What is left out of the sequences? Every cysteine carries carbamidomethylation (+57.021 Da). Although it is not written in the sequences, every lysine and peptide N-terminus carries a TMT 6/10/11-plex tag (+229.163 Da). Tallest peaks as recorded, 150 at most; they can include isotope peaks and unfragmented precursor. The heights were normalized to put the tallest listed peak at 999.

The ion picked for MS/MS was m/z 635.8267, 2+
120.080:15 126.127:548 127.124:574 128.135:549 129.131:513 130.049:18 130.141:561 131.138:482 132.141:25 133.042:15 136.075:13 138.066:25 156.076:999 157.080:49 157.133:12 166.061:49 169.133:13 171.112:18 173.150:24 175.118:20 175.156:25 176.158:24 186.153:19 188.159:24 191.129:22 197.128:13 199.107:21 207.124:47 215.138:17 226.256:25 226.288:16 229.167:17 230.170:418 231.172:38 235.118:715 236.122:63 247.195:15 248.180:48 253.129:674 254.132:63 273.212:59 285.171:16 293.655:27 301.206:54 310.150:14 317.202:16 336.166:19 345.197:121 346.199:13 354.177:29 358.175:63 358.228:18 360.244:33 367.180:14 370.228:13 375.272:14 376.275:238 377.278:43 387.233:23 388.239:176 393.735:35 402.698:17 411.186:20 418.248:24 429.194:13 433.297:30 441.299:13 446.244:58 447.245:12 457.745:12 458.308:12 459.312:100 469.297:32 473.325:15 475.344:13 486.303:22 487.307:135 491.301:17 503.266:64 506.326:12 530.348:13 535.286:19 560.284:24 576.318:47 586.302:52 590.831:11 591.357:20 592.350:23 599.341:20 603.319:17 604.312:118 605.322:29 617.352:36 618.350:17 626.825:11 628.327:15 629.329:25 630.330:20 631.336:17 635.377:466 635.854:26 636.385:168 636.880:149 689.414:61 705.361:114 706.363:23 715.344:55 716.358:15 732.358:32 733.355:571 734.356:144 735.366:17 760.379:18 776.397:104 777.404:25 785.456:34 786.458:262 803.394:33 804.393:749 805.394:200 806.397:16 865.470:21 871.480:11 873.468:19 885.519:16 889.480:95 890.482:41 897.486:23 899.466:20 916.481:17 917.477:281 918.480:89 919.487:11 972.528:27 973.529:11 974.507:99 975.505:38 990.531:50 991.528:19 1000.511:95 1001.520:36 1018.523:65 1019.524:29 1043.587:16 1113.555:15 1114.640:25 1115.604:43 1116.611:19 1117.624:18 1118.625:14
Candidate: DTGTEALTPH
Confidence: almost certain, 99%
Matched intensity: 72%; Bonds covered: 9 of 9; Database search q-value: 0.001; Source protein: Protein PRRC2A (PRRC2A, P48634); Residues: 1600-1609; Observed mass: 1269.639 Da; Specificity: one end was not made by the enzyme
Marked peaks: 126.127 (reporter), 127.124 (reporter), 128.135 (reporter), 129.131 (reporter), 130.141 (reporter), 131.138 (reporter), 132.141 (reporter iso1), 138.066 (y1-H2O+), 156.076 (y1+), 157.080 (y1+ iso1), 171.112 (int TP-CO), 197.128 (int LT-H2O), 199.107 (int TP), 215.138 (int LT), 230.170 (cleaved tag), 231.172 (cleaved tag iso1), 235.118 (y2-H2O+), 236.122 (y2-H2O+ iso1), 253.129 (y2+), 254.132 (y2+ iso1), 317.202 (a1+), 336.166 (y3-H2O+), 345.197 (b1+), 346.199 (b1+ iso1), 354.177 (y3+), 418.248 (a2+), 446.244 (b2+), 447.245 (b2+ iso1), 503.266 (b3+), 576.318 (a4+), 586.302 (b4-H2O+), 604.312 (b4+), 626.825 (precursor-H2O++), 705.361 (a5+), 706.363 (a5+ iso1), 715.344 (b5-H2O+), 733.355 (b5+), 734.356 (b5+ iso1), 735.366 (b5+ iso2), 776.397 (a6+), 777.404 (a6+ iso1), 804.393 (b6+), 805.394 (b6+ iso1), 806.397 (b6+ iso2), 889.480 (a7+), 890.482 (a7+ iso1), 899.466 (b7-H2O+), 917.477 (b7+), 918.480 (b7+ iso1), 919.487 (b7+ iso2), 990.531 (a8+), 991.528 (a8+ iso1), 1000.511 (b8-H2O+), 1001.520 (b8-H2O+ iso1), 1018.523 (b8+), 1019.524 (b8+ iso1)

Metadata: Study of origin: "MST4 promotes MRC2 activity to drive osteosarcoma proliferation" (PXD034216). The sample originates from Homo sapiens. Sample conditions: strain: SaOS-2; material: osteosarcoma cells; tmt mix: MST4 overexpression and empty vector control, three replicates each. Proteolysis was carried out with trypsin. Fragment spectra were generated by HCD and measured on Orbitrap Fusion.